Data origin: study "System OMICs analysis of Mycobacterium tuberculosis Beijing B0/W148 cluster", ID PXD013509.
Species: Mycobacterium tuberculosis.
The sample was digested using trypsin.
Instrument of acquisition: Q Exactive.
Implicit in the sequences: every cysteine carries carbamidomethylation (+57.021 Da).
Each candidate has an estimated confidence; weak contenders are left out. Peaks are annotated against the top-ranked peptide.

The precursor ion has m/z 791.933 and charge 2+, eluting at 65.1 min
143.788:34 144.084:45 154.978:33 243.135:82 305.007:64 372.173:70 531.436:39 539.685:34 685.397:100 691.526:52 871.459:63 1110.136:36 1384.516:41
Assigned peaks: {"y7": 685.397, "b2": 243.135, "b3": 372.173}
Leading candidate: LEEVLQWPAGTIAR - 0.60
Precursor neutral mass: 1581.851 Da